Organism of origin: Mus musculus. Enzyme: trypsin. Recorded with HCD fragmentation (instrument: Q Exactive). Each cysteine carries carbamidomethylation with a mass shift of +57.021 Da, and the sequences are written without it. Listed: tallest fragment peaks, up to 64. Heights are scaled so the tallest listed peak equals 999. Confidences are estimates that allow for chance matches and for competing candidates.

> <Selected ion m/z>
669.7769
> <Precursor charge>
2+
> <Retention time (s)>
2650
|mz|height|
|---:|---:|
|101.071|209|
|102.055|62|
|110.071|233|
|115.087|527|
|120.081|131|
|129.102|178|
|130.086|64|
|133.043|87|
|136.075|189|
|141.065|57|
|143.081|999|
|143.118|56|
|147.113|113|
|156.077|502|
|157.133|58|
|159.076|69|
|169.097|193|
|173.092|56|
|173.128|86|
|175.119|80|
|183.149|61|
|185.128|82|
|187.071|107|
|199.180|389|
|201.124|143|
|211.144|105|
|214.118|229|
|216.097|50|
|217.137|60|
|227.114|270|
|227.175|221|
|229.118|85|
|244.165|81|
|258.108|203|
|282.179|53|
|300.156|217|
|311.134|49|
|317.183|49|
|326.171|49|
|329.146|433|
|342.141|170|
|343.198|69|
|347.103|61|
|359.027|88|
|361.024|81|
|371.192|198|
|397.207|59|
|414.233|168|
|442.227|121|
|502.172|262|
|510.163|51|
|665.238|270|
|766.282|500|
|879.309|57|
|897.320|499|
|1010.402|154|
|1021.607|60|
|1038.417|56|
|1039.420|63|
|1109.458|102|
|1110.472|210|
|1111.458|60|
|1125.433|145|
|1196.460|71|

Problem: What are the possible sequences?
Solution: AAADLMTYCDAH
Probability: 0.99
Other candidates: nothing close

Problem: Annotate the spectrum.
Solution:
| m/z | ion |
|---|---|
| 156.077 | y(1) |
| 227.114 | y(2) |
| 342.141 | y(3) |
| 502.172 | y(4) |
| 665.238 | y(5) |
| 766.282 | y(6) |
| 897.320 | y(7) |
| 1010.402 | y(8) |
| 1125.433 | y(9) |
| 1196.460 | y(10) |
| 143.081 | b(2) |
| 214.118 | b(3) |
| 329.146 | b(4) |
| 442.227 | b(5) |
| 879.309 | y(7)-18 |
| 311.134 | b(4)-18 |
| 115.087 | a(2) |
| 414.233 | a(5) |
| 159.076 | internal-AD-28 |
| 187.071 | internal-AD |
| 201.124 | internal-DL-28 |
| 229.118 | internal-DL |
| 258.108 | internal-AAD |
| 300.156 | internal-ADL |
| 347.103 | internal-CDA |
| 371.192 | internal-AADL |
| 510.163 | internal-YCDA |
| 110.071 | imm(H) |
| 133.043 | imm(C(cam)) |
| 136.075 | imm(Y) |

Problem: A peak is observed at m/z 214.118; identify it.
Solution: The m/z 214.118 peak is b(3), meaning the first 3 residues (AAA), charge 1+.

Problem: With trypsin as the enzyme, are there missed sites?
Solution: No site was missed.